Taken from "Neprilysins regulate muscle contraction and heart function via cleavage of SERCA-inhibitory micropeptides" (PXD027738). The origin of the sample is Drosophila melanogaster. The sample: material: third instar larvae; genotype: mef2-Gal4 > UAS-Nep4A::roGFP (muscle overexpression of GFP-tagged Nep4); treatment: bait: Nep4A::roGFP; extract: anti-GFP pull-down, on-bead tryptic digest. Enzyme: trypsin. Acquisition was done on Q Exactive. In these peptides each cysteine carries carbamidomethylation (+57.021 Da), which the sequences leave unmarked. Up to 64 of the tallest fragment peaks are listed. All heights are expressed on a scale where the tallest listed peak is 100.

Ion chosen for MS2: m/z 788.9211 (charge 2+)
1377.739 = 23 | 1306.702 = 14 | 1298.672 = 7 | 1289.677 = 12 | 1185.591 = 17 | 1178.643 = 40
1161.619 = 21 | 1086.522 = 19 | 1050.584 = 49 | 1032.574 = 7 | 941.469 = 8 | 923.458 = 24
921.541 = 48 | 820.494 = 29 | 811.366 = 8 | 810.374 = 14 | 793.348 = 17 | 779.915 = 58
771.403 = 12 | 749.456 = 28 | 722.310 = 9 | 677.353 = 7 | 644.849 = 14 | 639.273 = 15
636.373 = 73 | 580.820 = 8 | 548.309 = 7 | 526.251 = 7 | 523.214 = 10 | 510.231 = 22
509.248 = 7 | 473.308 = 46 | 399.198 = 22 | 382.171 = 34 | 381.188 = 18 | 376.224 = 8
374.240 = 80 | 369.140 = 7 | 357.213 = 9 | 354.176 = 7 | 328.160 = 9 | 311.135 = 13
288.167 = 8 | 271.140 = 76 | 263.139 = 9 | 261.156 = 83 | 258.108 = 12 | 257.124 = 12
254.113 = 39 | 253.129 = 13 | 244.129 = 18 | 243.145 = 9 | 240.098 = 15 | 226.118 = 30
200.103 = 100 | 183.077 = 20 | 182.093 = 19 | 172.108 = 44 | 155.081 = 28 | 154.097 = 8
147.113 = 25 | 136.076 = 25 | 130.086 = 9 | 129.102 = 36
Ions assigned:
147.113: y1 +K
261.156: y2 +N
374.240: y3 +L
473.308: y4 +V
636.373: y5 +Y
749.456: y6 +I
820.494: y7 +A
921.541: y8 +T
1050.584: y9 +E
1178.643: y10 +Q
1306.702: y11 +Q
1377.739: y12 +A
200.103: b2 +QA
271.140: b3 +A
399.198: b4 +Q
941.469: b9
129.102: y1-H2O
130.086: y1-NH3
244.129: y2-NH3
357.213: y3-NH3
1032.574: y9-H2O
1161.619: y10-NH3
580.820: y10-H2O 2+
1289.677: y11-NH3
644.849: y11-H2O 2+
182.093: b2-H2O
183.077: b2-NH3
253.129: b3-H2O
254.113: b3-NH3
381.188: b4-H2O
382.171: b4-NH3
509.248: b5-H2O
510.231: b5-NH3
639.273: b6-NH3
810.374: b8-H2O
811.366: b8-NH3
923.458: b9-H2O
1086.522: b10-H2O
1185.591: b11-H2O
1298.672: b12-H2O
172.108: a2
243.145: a3
779.915: precursor-H2O 2+
240.098: internal-QE-H2O
257.124: internal-QQ
258.108: internal-QE
263.139: internal-YV
328.160: internal-AQQ
376.224: internal-IYV
136.076: imm. Y
Suggested sequence: QAAQQETAIYVLNK
Est. probability: 99%
Calculated monoisotopic mass: 1575.8257 Da
Residues whose order the peaks leave open: Q1-A2